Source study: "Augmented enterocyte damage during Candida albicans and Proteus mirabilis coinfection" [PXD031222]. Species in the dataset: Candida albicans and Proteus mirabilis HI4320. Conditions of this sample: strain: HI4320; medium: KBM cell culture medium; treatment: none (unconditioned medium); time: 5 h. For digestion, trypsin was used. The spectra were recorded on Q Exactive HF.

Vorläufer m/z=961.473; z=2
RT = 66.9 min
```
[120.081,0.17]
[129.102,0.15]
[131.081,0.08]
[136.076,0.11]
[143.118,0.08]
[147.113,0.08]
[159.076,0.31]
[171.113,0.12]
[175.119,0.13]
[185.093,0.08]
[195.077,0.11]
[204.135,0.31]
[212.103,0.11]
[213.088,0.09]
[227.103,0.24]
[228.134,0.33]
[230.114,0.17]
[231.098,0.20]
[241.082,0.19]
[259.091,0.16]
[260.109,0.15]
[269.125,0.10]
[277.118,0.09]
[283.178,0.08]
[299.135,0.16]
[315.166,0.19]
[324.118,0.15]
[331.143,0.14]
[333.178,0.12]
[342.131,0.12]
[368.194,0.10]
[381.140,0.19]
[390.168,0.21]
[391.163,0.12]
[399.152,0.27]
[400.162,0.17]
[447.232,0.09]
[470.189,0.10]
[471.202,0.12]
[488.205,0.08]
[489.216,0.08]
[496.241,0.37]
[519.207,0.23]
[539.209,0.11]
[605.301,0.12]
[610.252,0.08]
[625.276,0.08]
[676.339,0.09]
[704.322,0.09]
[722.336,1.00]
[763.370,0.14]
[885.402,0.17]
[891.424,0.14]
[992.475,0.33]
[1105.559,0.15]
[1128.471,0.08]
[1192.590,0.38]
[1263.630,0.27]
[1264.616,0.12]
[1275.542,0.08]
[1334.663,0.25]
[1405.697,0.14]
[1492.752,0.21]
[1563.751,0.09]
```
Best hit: VAGMASAAASLTQSASASANR
Confidence: high, 99%
Modified residues: none
Molecular formula: C76H132N26O30S
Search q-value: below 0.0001
Measured neutral mass: 1920.931 Da
Order taken from the database: V1-A2, M4-A5, S16-A17, S18-N20
Identified fragments: 175.119 -> y1, 447.232 -> y4, 605.301 -> y6, 676.339 -> y7, 763.370 -> y8, 891.424 -> y9, 992.475 -> y10, 1105.559 -> y11, 1192.590 -> y12, 1263.630 -> y13, 1334.663 -> y14, 1405.697 -> y15, 1492.752 -> y16, 171.113 -> b2, 228.134 -> b3, 143.118 -> a2, 212.103 -> int ASA-H2O, 230.114 -> int ASA, 260.109 -> int AGM, 331.143 -> int AGMA
Looks chimeric with: EETGASAFENYPEYEGK [z=2] - 147.113 -> y1, 204.135 -> y2, 259.091 -> b2, 333.178 -> y3, 496.241 -> y4, 722.336 -> y6, 885.402 -> y7